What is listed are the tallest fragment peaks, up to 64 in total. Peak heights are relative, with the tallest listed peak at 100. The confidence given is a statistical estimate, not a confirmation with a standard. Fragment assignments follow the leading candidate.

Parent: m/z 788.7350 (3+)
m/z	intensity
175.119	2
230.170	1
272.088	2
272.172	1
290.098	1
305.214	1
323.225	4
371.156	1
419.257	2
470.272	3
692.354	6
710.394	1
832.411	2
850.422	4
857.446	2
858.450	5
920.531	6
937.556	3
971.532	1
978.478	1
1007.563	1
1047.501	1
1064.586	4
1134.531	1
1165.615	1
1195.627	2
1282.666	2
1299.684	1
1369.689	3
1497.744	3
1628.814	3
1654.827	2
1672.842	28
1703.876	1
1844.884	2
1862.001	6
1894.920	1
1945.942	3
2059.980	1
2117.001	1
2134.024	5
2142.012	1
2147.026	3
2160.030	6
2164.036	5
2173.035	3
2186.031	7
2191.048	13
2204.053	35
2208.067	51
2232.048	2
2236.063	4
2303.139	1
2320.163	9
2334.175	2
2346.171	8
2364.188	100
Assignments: 175.119 = y1 | 272.172 = y2 | 470.272 = y4 | 937.556 = y8 | 1299.684 = y12 | 1672.842 = y16 | 1844.884 = y18 | 1945.942 = y19 | 419.257 = b1 | 692.354 = b4 | 850.422 = b6 | 978.478 = b7 | 1894.920 = b16 | 710.394 = y6-NH3 | 920.531 = y8-NH3 | 1007.563 = y9-NH3 | 1064.586 = y10-NH3 | 1195.627 = y11-NH3 | 1282.666 = y12-NH3 | 1369.689 = y13-NH3 | 1497.744 = y14-NH3 | 1654.827 = y16-H2O | 832.411 = b6-H2O | 1047.501 = b8-H2O | 1134.531 = b9-H2O | 2173.035 = b19-NH3 | 2364.188 = p | 305.214 = cleaved tag
Assignment: [+304.2071]-NTGN[+0.9840]GTQSSMGSPLTRPTPR
Confidence: 0.98
PTMs: a TMTpro tag on the N-terminus and deamidation on N4 | Calculated monoisotopic mass: 2363.1824 Da | Error: +0.3 ppm | Bond coverage: 10 of 19 | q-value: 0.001 | From protein: CLIP-associating protein 2 (Clasp2, Q99JD4) | Protein positions: 873-892 | Species: Rattus norvegicus | Order not shown by the fragments: G3-N4, G5-T6, S9-S12, P13-R16, P17-T18

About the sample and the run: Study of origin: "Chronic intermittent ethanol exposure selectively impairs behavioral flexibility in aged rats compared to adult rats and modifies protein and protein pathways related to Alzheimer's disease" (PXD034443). The sample is from Rattus norvegicus. Sample details: material: hippocampus; time: young adult (8 weeks old at start); tmt mix: ethanol gavage and water gavage rats; fraction: 21. Digest: trypsin. Spectra from Q Exactive HF.